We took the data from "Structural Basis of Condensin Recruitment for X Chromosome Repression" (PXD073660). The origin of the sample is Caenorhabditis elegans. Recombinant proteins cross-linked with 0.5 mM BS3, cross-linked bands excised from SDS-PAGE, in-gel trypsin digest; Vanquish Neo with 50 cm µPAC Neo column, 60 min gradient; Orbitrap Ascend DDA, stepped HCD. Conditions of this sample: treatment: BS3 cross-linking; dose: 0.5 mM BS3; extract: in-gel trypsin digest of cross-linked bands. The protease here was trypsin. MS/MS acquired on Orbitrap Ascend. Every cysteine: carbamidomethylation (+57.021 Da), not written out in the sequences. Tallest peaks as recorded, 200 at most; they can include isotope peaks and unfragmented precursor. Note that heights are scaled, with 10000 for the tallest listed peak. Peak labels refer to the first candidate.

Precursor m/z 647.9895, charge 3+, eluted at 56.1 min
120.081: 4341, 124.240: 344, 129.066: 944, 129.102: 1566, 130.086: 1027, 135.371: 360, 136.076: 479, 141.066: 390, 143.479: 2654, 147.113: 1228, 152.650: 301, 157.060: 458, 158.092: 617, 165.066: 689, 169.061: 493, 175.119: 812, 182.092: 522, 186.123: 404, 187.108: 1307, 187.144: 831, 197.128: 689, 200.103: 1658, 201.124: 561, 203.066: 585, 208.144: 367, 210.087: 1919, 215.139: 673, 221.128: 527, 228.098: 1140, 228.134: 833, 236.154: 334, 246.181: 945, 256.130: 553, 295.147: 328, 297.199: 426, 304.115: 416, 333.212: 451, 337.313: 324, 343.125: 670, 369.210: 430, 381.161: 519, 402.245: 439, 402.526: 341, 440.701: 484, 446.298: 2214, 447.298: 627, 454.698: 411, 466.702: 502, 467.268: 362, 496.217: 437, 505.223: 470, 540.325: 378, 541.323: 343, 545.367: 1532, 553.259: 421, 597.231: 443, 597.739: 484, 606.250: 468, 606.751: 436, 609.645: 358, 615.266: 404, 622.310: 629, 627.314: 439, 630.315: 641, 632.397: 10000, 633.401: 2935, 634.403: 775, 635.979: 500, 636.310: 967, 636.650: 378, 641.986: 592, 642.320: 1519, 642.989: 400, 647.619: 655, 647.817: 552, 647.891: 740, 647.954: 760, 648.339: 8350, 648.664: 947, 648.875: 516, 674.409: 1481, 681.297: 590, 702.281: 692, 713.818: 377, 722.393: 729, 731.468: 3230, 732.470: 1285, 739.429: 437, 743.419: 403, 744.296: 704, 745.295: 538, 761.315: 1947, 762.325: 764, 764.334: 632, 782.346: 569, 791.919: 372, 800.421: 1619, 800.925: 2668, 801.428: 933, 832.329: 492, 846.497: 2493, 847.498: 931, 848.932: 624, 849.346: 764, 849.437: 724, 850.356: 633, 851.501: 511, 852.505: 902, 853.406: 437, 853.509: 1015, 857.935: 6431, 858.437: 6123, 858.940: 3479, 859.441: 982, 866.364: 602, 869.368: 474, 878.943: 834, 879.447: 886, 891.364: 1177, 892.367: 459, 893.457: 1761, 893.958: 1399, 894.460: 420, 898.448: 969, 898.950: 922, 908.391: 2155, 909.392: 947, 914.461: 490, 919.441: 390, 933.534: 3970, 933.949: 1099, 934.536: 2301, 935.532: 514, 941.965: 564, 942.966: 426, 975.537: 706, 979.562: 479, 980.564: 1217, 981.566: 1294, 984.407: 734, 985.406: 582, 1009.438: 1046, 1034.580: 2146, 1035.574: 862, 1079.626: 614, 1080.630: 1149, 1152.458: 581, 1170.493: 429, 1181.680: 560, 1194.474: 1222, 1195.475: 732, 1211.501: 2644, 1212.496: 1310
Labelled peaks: 120.081 F immonium, 129.066 a1, 129.102 y1-18, 130.086 y1-17, 147.113 y1, 157.060 b1, 187.108 int(VS), 200.103 a2, 201.124 int(SL), 203.066 int(SD), 210.087 b2-18, 215.139 y4-17^2, 228.098 b2, 246.181 y2, 295.147 int(FF), 304.115 int(TSD), 343.125 b3, 381.161 b6^2, 446.298 y4, 447.298 y4 M+1, 454.698 b7^2, 467.268 y9^2, 496.217 b8-18^2, 505.223 b8^2, 545.367 y5, 597.231 b5-17, 597.739 b10-17^2, 606.250 b10^2, 606.751 b10^2 M+1, 632.397 y6, 633.401 y6 M+1, 634.403 y6 M+2, 641.986 p-18^3, 642.320 p-17^3, 731.468 y7, 732.470 y7 M+1, 744.296 b6-17, 745.295 b6-17 M+1, 761.315 b6, 762.325 b6 M+1, 800.421 y14^2, 800.925 y14^2 M+1, 801.428 y14^2 M+2, 846.497 y8, 847.498 y8 M+1, 848.932 y15-18^2, 849.437 y15-18^2 M+1, 857.935 y15^2, 858.437 y15^2 M+1, 858.940 y15^2 M+2, 859.441 y15^2 M+3, 891.364 b7-17, 892.367 b7-17 M+1, 893.457 y16^2, 893.958 y16^2 M+1, 894.460 y16^2 M+2, 908.391 b7, 909.392 b7 M+1, 933.534 y9, 934.536 y9 M+1, 935.532 y9 M+2, 1009.438 b8, 1034.580 y10, 1194.474 b10-17, 1195.475 b10-17 M+1, 1211.501 b10, 1212.496 b10 M+1
Top hit: (ac)-NADDRFFTSDVSVSLVK
Chance of being right: 0.80
Other candidates: none in contention